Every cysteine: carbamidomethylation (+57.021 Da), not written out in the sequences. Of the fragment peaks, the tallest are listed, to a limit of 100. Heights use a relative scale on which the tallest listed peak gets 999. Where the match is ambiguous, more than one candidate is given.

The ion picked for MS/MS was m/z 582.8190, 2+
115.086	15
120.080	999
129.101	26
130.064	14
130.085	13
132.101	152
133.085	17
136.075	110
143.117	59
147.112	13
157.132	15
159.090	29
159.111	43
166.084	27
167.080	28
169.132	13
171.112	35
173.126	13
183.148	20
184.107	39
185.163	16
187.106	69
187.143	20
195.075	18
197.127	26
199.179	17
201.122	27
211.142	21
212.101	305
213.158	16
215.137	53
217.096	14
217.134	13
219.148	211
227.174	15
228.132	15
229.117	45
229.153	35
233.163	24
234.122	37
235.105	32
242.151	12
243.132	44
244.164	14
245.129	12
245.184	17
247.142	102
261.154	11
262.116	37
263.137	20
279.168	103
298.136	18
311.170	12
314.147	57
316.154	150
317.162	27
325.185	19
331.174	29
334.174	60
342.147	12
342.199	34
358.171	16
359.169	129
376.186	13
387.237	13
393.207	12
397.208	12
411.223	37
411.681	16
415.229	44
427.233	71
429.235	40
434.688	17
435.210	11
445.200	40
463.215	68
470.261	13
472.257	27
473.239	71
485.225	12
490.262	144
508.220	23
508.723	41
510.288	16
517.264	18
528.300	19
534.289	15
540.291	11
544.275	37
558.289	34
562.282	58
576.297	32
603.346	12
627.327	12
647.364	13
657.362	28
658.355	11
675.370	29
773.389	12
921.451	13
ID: VFSVEIPNFI - 0.99
Matched intensity: 66%
Bond coverage: 7 of 9
Neutral mass: 1163.623 Da
Stretches of unproven order: V1-F2, V4-E5
Ion assignments: Imm-F at 120.08 | y1 at 132.10 | internal-SV-CO at 159.11 | internal-IP-CO at 183.15 | internal-PN-CO at 184.11 | internal-SV at 187.11 | internal-VE-CO at 201.12 | internal-IP at 211.14 | internal-PN at 212.10 | internal-EI-CO at 215.14 | internal-FS-H2O at 217.10 | a2 at 219.15 | internal-VE at 229.12 | internal-NF-CO at 234.12 | internal-FS at 235.11 | internal-EI at 243.13 | b2 at 247.14 | internal-NF at 262.12 | y2 at 279.17 | internal-IPN at 325.19 | b3 at 334.17 | internal-VEI at 342.20 | internal-PNF at 359.17 | y3-NH3 at 376.19 | y3 at 393.21 | b4-H2O at 415.23 | internal-FSVE at 463.22 | y4-NH3 at 473.24 | y4 at 490.26 | a5 at 534.29 | b5-H2O at 544.28 | b5 at 562.28 | y5 at 603.35 | b6-H2O at 657.36 | b6 at 675.37

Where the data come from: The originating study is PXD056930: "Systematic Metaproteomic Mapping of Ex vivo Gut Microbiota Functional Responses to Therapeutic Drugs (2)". Experimental condition: organism: human gut metagenome; material: feces (ex vivo cultured gut microbiota). Cleavage enzyme: trypsin. The measurements used Orbitrap Exploris 480 as the mass spectrometer and HCD for fragmentation.